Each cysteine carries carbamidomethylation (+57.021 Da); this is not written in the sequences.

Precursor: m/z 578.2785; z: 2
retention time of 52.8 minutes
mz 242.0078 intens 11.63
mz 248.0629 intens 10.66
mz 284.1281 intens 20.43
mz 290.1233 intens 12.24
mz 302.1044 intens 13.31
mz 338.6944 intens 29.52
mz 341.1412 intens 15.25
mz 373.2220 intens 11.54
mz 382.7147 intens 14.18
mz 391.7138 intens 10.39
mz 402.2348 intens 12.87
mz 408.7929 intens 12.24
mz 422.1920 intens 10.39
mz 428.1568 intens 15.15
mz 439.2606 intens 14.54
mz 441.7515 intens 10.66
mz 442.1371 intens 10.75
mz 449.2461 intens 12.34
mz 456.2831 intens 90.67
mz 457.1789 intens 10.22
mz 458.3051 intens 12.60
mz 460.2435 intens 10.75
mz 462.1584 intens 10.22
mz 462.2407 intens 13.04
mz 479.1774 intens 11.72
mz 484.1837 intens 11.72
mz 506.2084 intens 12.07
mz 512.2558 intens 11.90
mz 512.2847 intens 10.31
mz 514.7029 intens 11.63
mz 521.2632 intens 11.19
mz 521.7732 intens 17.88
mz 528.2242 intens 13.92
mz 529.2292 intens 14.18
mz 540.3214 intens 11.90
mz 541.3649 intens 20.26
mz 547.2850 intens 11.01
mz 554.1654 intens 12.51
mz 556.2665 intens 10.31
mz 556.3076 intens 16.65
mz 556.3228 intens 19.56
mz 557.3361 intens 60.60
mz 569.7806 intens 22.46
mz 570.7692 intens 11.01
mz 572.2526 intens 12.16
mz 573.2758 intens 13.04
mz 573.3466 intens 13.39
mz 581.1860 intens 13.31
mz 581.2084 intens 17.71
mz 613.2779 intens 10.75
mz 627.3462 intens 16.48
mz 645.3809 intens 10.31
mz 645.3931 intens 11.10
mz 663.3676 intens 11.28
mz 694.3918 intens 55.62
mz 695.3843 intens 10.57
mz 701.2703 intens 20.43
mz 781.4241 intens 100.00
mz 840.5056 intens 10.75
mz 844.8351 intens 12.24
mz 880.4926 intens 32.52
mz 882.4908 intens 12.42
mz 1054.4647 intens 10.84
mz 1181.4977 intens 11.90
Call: DCVSHTPALR
Probability: 0.85
Not ruled out: something unlisted (prob. 0.15)
Elemental formula: C47H78N16O16S | Error: -6.7 ppm | Intensity explained: 30% | Bond coverage: 4 of 9 | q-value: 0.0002 | Cleavage: one end was not made by the enzyme
Annotated peaks:
mz,ion
338.6944,y6-H2O^2
439.2606,y4-NH3
462.1584,b4
512.2558,y9-NH3^2
557.3361,y5
581.2084,b5-H2O
694.3918,y6
781.4241,y7
880.4926,y8

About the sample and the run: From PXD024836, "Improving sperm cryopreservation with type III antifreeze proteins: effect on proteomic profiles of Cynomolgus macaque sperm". Conditions of this sample: organism: Macaca fascicularis; material: sperm. The protease here was trypsin. Spectra were acquired on timsTOF Pro.